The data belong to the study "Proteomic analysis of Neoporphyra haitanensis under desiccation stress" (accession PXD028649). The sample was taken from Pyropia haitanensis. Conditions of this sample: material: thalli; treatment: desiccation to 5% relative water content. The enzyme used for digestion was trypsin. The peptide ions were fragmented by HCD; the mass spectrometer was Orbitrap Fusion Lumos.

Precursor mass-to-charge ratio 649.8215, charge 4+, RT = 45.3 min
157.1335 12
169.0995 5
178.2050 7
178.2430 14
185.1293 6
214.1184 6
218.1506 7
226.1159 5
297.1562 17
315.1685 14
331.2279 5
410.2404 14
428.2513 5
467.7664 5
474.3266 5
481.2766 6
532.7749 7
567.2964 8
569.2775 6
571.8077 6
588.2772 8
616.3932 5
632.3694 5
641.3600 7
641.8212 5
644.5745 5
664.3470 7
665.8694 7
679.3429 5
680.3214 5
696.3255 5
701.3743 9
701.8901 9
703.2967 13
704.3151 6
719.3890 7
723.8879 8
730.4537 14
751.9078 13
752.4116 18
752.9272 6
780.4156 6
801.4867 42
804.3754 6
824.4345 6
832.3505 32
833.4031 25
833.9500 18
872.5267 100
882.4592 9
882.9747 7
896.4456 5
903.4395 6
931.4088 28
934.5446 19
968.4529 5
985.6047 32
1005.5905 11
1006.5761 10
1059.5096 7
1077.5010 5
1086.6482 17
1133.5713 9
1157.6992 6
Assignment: KGDGTEDEVYTASTHAPMVYLLAK
Posterior probability: 90%
Alternatives: none close
Elemental formula: C114H178N28O39S; Monoisotopic mass: 2595.2527 Da; Bonds covered: 11 of 23; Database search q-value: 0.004; Order not fixed by the main ion series: K1-G2, D3-D7, S13-H15, P17-L21, A23-K24
Assignments: [(169.10, "b(2)-NH3"), (218.15, "y(2)"), (331.23, "y(3)"), (467.77, "y(8)++"), (665.87, "y(12)++"), (701.37, "y(13)++"), (703.30, "b(7)"), (751.91, "y(14)++"), (752.41, "y(14)++ 13C"), (804.38, "y(22)+++"), (824.43, "y(15)-H2O++"), (882.97, "y(16)++"), (931.41, "b(9)"), (934.54, "y(8)"), (1005.59, "y(9)")]
Another precursor seems to contribute: AAATIAANAATIIK/2 at m/z 650.39, with b(3) 214.12, b(4) 315.17, b(5) 428.25, y(4) 474.33, y(8) 801.49, y(9) 872.53, y(10) 985.60, y(11) 1086.65, y(12) 1157.70